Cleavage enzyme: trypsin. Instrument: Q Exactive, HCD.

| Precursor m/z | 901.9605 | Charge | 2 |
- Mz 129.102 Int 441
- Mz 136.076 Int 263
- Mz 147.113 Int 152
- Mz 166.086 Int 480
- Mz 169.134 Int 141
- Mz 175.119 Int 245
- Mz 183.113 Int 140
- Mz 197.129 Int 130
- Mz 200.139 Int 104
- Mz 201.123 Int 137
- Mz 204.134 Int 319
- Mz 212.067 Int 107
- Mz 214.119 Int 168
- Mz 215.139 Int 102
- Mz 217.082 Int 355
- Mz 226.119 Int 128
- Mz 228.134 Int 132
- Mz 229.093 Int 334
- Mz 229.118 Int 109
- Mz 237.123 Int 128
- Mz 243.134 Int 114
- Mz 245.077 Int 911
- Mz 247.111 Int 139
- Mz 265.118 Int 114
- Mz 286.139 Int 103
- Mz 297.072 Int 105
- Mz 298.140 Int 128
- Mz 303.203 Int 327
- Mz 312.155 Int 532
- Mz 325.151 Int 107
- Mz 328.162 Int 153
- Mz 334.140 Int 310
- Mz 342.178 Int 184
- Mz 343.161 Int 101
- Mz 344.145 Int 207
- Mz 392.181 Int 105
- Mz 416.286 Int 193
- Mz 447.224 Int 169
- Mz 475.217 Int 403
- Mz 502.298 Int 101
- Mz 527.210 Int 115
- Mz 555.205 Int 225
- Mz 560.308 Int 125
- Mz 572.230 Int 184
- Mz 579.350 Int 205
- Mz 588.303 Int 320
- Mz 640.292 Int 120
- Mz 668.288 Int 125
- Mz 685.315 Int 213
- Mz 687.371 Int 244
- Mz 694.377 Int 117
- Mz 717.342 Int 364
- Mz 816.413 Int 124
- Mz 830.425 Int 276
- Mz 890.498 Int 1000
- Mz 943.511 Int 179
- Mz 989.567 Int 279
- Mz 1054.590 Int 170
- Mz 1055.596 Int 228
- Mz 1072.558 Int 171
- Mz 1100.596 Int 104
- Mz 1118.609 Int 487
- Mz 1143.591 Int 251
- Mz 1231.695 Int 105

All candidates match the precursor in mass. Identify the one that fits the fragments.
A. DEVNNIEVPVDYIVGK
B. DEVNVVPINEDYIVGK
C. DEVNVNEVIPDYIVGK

A, namely DEVNNIEVPVDYIVGK.

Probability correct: 99%
Identified fragments: 147.113 -> y1; 204.134 -> y2; 303.203 -> y3; 416.286 -> y4; 579.350 -> y5; 694.377 -> y6; 890.498 -> y8; 989.567 -> y9; 1118.609 -> y10; 1231.695 -> y11; 245.077 -> b2; 344.145 -> b3; 572.230 -> b5; 685.315 -> b6; 129.102 -> y1-H2O; 1100.596 -> y10-H2O; 555.205 -> b5-NH3; 668.288 -> b6-NH3; 217.082 -> a2; 169.134 -> internal VP-CO; 197.129 -> internal VP; 200.139 -> internal NI-CO; 201.123 -> internal EV-CO; 214.119 -> internal VN; 215.139 -> internal IE-CO; 228.134 -> internal NI; 229.093 -> internal NN; 229.118 -> internal EV; 243.134 -> internal IE; 312.155 -> internal PVD; 325.151 -> internal EVN-H2O; 328.162 -> internal VNN; 342.178 -> internal NNI; 343.161 -> internal EVN; 392.181 -> internal DYI; 475.217 -> internal PVDY; 588.303 -> internal PVDYI; 687.371 -> internal PVDYIV; 136.076 -> Y immonium
Another precursor seems to contribute: FADLGLEPQVLDGLNAK, charge 2, m/z 900.48; its peaks: 334.140 -> b3; 447.224 -> b4; 502.298 -> y5; 1054.590 -> y10